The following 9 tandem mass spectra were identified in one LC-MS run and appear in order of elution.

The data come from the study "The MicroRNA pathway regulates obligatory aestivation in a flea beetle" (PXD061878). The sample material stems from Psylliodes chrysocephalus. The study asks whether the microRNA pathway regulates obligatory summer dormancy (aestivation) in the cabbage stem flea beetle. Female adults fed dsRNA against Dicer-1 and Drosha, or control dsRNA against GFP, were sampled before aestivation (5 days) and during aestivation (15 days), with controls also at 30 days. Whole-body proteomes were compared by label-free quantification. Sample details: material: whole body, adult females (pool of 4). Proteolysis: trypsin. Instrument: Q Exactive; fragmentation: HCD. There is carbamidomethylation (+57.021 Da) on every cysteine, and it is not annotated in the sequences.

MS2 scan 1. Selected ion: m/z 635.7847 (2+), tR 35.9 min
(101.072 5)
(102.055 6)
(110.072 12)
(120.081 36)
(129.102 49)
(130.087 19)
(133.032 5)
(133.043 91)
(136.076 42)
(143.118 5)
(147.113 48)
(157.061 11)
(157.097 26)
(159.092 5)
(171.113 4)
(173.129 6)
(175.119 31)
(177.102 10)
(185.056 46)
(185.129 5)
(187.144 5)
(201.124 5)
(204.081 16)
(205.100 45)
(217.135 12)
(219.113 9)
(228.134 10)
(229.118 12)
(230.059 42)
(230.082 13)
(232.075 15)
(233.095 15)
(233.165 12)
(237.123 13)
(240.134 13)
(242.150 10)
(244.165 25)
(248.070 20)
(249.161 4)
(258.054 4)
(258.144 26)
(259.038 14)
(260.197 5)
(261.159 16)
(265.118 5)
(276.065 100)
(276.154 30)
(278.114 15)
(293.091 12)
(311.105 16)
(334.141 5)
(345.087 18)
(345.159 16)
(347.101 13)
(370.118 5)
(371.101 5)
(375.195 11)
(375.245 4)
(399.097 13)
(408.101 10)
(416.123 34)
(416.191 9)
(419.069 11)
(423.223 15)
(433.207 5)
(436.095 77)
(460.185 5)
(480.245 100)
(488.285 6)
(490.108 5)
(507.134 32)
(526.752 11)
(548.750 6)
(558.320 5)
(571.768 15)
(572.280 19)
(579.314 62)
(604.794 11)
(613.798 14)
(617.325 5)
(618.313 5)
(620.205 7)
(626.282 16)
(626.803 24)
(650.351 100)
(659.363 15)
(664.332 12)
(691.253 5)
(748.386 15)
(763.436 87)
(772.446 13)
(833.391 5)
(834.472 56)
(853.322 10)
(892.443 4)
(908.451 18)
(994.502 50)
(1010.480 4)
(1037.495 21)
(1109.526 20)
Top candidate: CDCALAVGFEK as its M+1 isotope (0.99)
Matched peaks:
480.245 y4
650.351 y6
276.065 b2
133.043 a1
763.436 y7
436.095 b3
579.314 y5
834.472 y8
994.502 y9
129.102 y1-H2O
147.113 y1
120.081 immonium F
507.134 b4
276.154 y2
258.144 y2-H2O
157.097 int(VG)
248.070 a2
1109.526 y10
130.087 y1-NH3
204.081 int(CA-CO)
345.159 int(CAL)
626.282 prec-H2O^2+
232.075 int(CA)
423.223 y3
347.101 int(DCA)
408.101 a3
228.134 int(AVG)
102.055 immonium E
185.129 int(AL)
334.141 int(GFE)
691.253 b6
143.118 int(AV-CO)
433.207 int(VGFE)
460.185 int(DCAL)
258.054 b2-H2O
171.113 int(AV)

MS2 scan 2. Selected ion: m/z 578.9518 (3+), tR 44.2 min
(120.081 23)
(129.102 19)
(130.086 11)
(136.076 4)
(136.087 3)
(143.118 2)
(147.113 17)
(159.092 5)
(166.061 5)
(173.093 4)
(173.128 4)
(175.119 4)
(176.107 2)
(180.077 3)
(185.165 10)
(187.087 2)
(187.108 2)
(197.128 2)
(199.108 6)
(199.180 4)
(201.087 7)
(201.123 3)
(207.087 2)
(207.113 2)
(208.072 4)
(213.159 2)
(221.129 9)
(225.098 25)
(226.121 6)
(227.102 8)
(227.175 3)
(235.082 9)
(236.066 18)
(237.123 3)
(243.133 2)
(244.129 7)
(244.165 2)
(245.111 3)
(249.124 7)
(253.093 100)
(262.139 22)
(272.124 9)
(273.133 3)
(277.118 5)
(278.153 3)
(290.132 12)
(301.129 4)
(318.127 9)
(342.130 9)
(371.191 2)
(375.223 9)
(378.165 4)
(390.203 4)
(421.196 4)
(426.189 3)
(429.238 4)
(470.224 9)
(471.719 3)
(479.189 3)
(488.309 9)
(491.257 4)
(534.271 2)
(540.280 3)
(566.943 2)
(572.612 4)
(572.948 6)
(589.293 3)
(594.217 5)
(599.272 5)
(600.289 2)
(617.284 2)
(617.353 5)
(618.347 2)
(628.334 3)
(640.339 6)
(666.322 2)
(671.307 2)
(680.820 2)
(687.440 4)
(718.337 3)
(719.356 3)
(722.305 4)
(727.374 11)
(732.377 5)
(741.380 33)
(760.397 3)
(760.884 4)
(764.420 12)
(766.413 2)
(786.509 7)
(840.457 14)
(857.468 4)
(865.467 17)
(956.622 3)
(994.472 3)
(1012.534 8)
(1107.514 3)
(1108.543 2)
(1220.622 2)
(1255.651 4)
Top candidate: DHPEDKFTFELIDK as its M+1 isotope (0.99)
Matched peaks:
253.093 b2
741.380 y12^2+
225.098 a2
120.081 immonium F
262.139 y2
129.102 y1-H2O
865.467 y7
147.113 y1
764.420 y6
130.086 y1-NH3
235.082 b2-H2O
470.224 int(PEDK)
221.129 int(FT-CO)
375.223 y3
488.309 y4
342.130 int(PED)
227.102 int(PE)
1012.534 y8
244.129 y2-H2O
249.124 int(FT)
199.108 int(PE-CO)
572.948 prec-NH3^3+
617.353 y5
277.118 int(FE)
594.217 b5
732.377 y12-H2O^2+
378.165 int(TFE)
722.305 b6
390.203 int(FEL)
199.180 int(LI-CO)
1255.651 y10
572.612 prec-H2O^3+
426.189 b7-H2O^2+
245.111 y2-NH3
718.337 int(PEDKFT)
628.334 y10^2+
479.189 b4
227.175 int(LI)
243.133 int(EL)
671.307 b11-H2O^2+

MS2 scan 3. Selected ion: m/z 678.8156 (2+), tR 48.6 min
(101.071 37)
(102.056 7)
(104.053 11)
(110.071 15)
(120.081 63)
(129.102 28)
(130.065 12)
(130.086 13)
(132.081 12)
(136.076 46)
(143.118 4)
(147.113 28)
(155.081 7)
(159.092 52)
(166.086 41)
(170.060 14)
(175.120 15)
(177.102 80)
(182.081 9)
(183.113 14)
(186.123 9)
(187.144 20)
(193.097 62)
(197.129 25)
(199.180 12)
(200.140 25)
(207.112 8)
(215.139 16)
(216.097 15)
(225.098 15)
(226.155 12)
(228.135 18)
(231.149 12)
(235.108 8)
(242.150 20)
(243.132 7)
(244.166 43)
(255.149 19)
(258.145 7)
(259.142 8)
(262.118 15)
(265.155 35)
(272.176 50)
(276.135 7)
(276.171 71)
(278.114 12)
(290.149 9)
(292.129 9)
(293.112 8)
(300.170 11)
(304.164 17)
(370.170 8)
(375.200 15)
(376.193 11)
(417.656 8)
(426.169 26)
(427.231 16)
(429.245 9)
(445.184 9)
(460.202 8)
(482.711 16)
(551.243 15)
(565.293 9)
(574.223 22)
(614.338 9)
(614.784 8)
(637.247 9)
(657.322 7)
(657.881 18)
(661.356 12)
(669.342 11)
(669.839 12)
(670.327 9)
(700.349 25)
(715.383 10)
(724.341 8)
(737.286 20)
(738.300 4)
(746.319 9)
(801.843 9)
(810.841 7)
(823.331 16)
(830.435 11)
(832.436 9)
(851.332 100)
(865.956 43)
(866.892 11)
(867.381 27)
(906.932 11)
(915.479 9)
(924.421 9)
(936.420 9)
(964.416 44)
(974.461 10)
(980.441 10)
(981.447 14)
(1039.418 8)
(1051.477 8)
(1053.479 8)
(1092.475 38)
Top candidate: SHGYEYNIQVF (0.99)
Matched peaks:
851.332 b7
120.081 immonium F
136.076 immonium Y
964.416 b8
166.086 y1
1092.475 b9
101.071 immonium Q
265.155 y2
426.169 b7^2+
574.223 b5
737.286 b6
482.711 b8^2+
110.071 immonium H
225.098 b2
375.200 y3-H2O
445.184 b4
936.420 a8
417.656 b7-NH3^2+
102.056 immonium E

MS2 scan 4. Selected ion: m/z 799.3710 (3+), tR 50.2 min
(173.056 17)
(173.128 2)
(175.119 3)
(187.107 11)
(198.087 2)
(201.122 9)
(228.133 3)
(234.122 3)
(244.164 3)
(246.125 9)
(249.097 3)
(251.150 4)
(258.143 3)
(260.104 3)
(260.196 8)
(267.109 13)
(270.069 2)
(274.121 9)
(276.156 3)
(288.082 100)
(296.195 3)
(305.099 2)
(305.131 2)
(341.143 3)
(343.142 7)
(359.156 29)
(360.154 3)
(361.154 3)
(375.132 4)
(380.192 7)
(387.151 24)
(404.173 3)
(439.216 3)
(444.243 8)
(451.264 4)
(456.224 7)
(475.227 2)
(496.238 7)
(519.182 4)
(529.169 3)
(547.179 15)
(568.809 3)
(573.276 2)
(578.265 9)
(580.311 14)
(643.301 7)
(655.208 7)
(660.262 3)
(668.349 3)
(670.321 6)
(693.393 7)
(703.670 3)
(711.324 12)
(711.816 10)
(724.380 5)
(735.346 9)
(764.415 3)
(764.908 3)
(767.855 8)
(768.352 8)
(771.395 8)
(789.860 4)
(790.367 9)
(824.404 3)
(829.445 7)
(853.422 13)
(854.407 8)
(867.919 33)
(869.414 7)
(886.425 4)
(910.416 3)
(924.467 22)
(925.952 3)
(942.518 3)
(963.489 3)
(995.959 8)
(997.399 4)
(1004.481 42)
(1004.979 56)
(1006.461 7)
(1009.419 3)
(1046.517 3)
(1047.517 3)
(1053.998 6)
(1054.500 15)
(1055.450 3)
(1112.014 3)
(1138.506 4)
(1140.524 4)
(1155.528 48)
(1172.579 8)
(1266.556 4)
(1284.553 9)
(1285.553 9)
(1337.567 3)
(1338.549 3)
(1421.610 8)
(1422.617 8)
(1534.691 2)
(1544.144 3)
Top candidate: N[Deamidated]GDVCISILHEPGDDKFGYEK as its M+2 isotope (0.90)
Matched peaks:
288.082 b3
1004.979 y17^2+ iso1
1155.528 y10
1004.481 y17^2+
867.919 y15^2+
359.156 a4
387.151 b4
924.467 y16^2+
173.056 b2
1054.500 y18^2+ iso1
547.179 b5
267.109 int(HE)
711.324 y12^2+
1285.553 y11 iso1
578.265 y10^2+
246.125 int(CI-CO)
274.121 int(CI)
1284.553 y11
201.122 int(IS)
768.352 y13^2+ iso1
1422.617 y12 iso1
1421.610 y12
995.959 y17-NH3^2+
771.395 y6
767.855 y13^2+
380.192 int(LHE)
343.142 int(CIS-H2O)
496.238 y4
869.414 y7-NH3
643.301 y5
1053.998 y18^2+
886.425 y7
251.150 int(LH)
1266.556 y11-H2O
451.264 int(SILH)
375.132 int(DVC)
519.182 a5
1138.506 y10-NH3
361.154 int(CIS)
824.404 y14^2+
258.143 y2-H2O
660.262 b6
260.104 int(VC)
529.169 b5-H2O
249.097 int(HE-H2O)
276.156 y2
439.216 y3
270.069 b3-H2O
173.128 int(IS-CO)
1534.691 y13

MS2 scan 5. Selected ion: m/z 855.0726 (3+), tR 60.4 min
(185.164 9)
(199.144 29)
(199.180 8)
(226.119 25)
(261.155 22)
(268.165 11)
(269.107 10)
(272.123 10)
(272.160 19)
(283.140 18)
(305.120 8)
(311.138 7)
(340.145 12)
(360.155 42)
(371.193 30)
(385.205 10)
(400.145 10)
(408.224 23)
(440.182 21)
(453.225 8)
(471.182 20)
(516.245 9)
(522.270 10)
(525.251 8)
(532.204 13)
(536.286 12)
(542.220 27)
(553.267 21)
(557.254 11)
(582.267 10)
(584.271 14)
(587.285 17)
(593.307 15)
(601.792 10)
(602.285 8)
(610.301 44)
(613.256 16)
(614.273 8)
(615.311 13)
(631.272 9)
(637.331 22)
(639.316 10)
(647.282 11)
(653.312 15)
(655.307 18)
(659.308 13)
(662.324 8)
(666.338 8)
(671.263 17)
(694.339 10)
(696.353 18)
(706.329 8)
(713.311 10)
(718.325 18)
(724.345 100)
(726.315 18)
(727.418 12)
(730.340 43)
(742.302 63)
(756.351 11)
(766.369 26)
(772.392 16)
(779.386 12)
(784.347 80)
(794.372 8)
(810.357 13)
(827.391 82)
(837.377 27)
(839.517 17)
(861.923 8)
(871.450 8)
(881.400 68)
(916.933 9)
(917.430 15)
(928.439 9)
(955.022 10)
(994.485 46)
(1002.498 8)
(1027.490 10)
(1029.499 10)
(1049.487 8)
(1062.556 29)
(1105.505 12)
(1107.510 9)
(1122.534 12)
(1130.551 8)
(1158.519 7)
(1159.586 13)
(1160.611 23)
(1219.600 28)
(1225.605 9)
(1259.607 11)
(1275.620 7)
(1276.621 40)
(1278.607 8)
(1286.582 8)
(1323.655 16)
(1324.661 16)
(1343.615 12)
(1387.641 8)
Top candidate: VVGDPFDPTTEQGPQIDETQFNK as its M+1 isotope (0.99)
Matched peaks:
827.391 b8
881.400 y7
994.485 y8
610.301 y10^2+
730.340 b7
360.155 int(DPF)
1276.621 y11
371.193 b4
199.144 b2
1219.600 y10
766.369 y6
408.224 y3
261.155 y2
637.331 y5
553.267 y9-NH3^2+
283.140 int(QGP)
917.430 y16^2+ iso1
615.311 b6
1343.615 b13
1122.534 y9
536.286 y4
1105.505 y9-NH3
557.254 int(PTTEQ)
1259.607 y11-NH3
601.792 y10-NH3^2+
1029.499 b10
272.123 int(VGD)
694.339 y12-NH3^2+
928.439 b9
916.933 y16^2+
1387.641 y12-NH3
1286.582 b12
1158.519 b11

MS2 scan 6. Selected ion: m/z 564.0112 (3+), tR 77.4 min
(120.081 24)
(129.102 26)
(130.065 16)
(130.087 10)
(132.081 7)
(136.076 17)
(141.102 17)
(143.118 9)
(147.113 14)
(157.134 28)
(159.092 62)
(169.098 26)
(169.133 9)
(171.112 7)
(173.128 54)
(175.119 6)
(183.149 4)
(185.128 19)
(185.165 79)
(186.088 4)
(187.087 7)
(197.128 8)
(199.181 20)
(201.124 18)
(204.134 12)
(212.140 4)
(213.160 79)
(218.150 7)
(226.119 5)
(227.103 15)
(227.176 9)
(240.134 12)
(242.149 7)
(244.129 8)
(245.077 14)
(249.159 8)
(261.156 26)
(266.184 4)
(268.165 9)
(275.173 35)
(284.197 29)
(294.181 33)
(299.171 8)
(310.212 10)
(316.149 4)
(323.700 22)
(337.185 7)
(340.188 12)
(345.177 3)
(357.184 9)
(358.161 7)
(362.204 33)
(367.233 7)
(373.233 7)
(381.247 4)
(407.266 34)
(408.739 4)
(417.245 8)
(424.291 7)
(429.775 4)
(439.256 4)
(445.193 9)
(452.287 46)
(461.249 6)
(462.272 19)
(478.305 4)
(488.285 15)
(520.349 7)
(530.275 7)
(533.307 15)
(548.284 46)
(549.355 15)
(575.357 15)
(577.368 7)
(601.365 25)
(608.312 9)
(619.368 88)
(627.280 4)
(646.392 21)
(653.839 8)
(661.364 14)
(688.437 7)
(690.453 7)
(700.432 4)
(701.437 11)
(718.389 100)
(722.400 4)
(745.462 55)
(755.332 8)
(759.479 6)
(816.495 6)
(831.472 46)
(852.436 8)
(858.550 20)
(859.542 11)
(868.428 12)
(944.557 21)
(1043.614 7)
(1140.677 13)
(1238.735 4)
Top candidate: IVAPAPPVILGIWTNK as its M+1 isotope (0.99)
Matched peaks:
718.389 y6
619.368 y11^2+
185.165 a2
213.160 b2
159.092 immonium W
745.462 b8
548.284 y4
452.287 b5
831.472 y7
407.266 int(PPVI)
294.181 int(PPV)
362.204 y3
284.197 b3
129.102 y1-H2O
261.156 y2
169.098 int(AP)
944.557 y8
646.392 b7
858.550 b9
199.181 int(IL-CO)
462.272 int(PAPPV)
141.102 int(AP-CO)
575.357 int(PAPPVI)
147.113 y1
661.364 y5
1140.677 y10
240.134 int(APA)
130.087 y1-NH3
310.212 int(PVI)
227.176 int(IL)
143.118 int(VA-CO)
268.165 int(VAP)
169.133 int(PV-CO)
197.128 int(PV)
244.129 y2-NH3
520.349 int(PPVIL)
171.112 int(VA)
530.275 y4-H2O
577.368 int(PPVILG)
424.291 a5
337.185 int(APAP)
266.184 b3-H2O
381.247 b4
345.177 y3-NH3

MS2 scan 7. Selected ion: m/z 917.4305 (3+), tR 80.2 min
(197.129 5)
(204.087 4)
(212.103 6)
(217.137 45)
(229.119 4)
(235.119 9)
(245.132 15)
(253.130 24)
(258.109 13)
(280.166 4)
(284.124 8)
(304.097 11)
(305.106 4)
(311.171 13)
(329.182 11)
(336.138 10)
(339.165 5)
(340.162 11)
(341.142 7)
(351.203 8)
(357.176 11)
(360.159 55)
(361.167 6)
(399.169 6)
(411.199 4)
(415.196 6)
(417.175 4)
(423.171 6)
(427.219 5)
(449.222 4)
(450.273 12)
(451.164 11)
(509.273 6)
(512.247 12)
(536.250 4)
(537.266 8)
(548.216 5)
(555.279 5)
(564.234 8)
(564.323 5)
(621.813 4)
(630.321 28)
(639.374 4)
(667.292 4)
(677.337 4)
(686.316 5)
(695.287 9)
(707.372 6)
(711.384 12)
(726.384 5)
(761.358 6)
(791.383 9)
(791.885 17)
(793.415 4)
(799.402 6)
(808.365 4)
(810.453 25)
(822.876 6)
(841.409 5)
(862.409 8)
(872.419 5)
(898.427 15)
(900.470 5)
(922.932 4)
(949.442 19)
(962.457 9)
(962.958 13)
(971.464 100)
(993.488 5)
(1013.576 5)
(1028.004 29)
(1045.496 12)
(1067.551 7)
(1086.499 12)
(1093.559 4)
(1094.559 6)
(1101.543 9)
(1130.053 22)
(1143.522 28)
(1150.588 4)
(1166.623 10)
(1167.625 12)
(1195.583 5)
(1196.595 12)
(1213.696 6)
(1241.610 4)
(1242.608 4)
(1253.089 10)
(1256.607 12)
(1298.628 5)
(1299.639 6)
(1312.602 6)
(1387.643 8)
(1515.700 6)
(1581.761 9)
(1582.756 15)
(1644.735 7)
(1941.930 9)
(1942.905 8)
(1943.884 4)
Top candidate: MLDMGFLPTVEQMLGHSTMPATGER as its M+1 isotope (0.99)
Matched peaks:
971.464 y18^2+
360.159 b3
217.137 a2
1028.004 y19^2+
630.321 y6
1143.522 y11
1130.053 y21^2+
949.442 y9
245.132 b2
962.958 y18-NH3^2+
258.109 int(EQ)
1256.607 y12
1086.499 y10
357.176 int(VEQ)
304.097 int(DMG)
451.164 int(DMGF)
1253.089 y23^2+
336.138 int(MGF)
1101.543 y20^2+
962.457 y18-H2O^2+
695.287 b6
1941.930 y18
862.409 y8
1387.643 y13
1644.735 y15
1515.700 y14
822.876 y15^2+
761.358 y7
1195.583 y22^2+
427.219 int(PTVE)
555.279 int(PTVEQ)
872.419 y16^2+
686.316 int(PTVEQM)
339.165 int(VEQ-H2O)
548.216 b5
808.365 b7
922.932 y17^2+
667.292 a6
449.222 int(MGFL)
229.119 int(LD)

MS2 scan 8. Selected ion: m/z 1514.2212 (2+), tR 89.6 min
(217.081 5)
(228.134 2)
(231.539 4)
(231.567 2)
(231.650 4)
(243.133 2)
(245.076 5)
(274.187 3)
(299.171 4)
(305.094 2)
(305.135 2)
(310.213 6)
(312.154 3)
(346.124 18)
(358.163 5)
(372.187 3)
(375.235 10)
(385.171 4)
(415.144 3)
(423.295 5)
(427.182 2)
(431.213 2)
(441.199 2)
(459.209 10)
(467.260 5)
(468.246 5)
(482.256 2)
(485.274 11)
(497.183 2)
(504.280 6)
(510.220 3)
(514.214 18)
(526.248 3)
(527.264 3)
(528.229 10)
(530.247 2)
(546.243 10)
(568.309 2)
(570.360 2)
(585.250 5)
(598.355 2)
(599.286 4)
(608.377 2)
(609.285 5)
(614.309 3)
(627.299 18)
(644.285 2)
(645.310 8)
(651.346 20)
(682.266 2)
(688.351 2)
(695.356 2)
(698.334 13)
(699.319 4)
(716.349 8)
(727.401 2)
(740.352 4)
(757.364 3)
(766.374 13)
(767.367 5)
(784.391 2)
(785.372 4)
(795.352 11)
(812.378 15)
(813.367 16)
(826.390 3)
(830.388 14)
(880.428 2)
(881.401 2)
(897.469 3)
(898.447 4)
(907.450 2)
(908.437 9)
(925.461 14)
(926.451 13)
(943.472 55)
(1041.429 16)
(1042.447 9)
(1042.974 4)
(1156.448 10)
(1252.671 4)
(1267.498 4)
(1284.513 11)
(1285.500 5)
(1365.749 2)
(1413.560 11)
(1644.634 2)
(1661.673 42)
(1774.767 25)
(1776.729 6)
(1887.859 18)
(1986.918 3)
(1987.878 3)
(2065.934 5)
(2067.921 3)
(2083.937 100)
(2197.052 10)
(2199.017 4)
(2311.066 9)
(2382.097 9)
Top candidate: TDELSVANLPVLLFTEQDCDDFETVR as its M+1 isotope (0.99)
Matched peaks:
2083.937 y17
943.472 b9
1661.673 y13
1774.767 y14
651.346 y5
346.124 b3
627.299 b6-H2O
1887.859 y15
1041.429 y8
813.367 b8-NH3
812.378 b8-H2O
925.461 b9-H2O
830.388 b8
698.334 b7-H2O
766.374 y6
926.451 b9-NH3
1413.560 y11
1284.513 y10
375.235 y3
528.229 b5-H2O
546.243 b5
1156.448 y9
459.209 b4
2197.052 y18
2311.066 y19
2382.097 y20
716.349 b7
645.310 b6
310.213 int(LPV)
504.280 y4
245.076 int(DE)
358.163 int(DEL)
217.081 b2
423.295 int(LPVL)
2065.934 y17-H2O
1252.671 b12
1267.498 y10-NH3
299.171 int(ANL)
274.187 y2
372.187 int(SVAN)
1986.918 y16
1365.749 b13
243.133 int(EL)
881.401 y7
1644.634 y13-NH3
228.134 int(NL)
688.351 a7
441.199 b4-H2O
431.213 a4

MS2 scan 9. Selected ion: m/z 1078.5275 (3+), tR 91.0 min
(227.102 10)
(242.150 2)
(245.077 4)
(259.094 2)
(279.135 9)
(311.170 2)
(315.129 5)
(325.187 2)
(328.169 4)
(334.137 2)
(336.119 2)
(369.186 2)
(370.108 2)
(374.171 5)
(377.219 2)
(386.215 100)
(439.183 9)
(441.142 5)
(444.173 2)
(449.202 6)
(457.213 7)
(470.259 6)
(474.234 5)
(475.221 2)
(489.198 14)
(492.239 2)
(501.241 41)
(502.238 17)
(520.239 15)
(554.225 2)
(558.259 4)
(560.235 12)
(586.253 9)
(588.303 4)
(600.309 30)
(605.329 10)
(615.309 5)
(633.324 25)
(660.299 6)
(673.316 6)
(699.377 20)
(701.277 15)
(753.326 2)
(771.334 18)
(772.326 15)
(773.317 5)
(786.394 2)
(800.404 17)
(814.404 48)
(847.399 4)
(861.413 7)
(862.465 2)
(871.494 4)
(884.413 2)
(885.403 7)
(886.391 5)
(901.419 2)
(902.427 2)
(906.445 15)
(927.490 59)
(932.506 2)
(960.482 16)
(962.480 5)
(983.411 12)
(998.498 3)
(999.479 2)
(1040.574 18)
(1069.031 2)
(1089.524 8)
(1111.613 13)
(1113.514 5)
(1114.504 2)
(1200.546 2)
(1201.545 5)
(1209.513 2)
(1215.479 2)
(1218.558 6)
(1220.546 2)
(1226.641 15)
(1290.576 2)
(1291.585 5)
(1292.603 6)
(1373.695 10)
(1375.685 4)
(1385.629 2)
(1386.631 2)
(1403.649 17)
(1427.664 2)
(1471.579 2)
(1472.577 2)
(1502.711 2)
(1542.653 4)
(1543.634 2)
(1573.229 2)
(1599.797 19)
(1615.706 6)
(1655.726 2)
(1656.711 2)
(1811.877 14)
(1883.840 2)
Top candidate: ALGYDLPMVEEGQP[Oxidation]DPEFDAILDVVDPNR as its M+3 isotope (0.85)
Matched peaks:
386.215 y3
927.490 y8
814.404 y7
501.241 y4
600.309 y5
633.324 b6
699.377 y6
1599.797 y14
1040.574 y9
1403.649 b13
800.404 y14^2+
960.482 b9
1226.641 y11
520.239 b5
489.198 int(MVEE)
1111.613 y10
560.235 int(PEFDA)
227.102 int(PE)
1373.695 y12
605.329 a6
586.253 int(PMVEE)
1089.524 b10
457.213 int(DLPM)
861.413 b8
449.202 int(LGYD)
673.316 int(PEFDAI)
1218.558 b11
615.309 b6-H2O
315.129 int(EGQ)
1201.545 b11-H2O iso1
374.171 int(PEF)
328.169 int(PMV)
1386.631 b13-NH3
242.150 b3
336.119 int(GYD)
1385.629 b13-H2O
369.186 y3-NH3
334.137 int(FDA)
1200.546 b11-H2O
259.094 int(EE)
444.173 int(EEGQ)